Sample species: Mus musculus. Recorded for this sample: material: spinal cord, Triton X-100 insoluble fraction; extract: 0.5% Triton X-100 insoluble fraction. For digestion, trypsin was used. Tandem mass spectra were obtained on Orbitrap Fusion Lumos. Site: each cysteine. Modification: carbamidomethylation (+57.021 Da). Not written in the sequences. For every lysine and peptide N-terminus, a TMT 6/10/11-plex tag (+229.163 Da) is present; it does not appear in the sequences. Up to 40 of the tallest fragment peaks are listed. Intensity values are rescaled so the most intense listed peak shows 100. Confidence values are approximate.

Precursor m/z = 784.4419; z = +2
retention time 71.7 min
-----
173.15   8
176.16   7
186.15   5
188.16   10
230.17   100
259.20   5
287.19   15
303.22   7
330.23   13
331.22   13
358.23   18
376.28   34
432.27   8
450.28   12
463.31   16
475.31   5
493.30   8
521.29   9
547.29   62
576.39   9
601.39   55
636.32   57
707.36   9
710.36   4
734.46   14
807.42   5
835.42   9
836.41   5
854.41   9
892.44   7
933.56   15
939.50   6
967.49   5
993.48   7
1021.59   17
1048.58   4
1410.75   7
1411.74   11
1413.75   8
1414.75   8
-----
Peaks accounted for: 376.28 y1 +K | 601.39 y3 +PQ | 1021.59 y7 | 331.22 b1 +T | 432.27 b2 +T | 547.29 b3 +N(+0.98) | 710.36 b4 +Y | 967.49 b7 +SAV | 303.22 a1 | 939.50 a7 | 230.17 intact tag
Candidate sequences:
- TTN(+0.98)YSAVPQK (secure, 99%)
PTMs: deamidation on N3; Formula: C64[13C]8H116N14[15N]2O22; Calculated monoisotopic mass: 1566.8659 Da; Bonds covered: 6 of 9; Measured neutral mass: 1566.869 Da; Residues whose order the peaks leave open: S5-V7, P8-Q9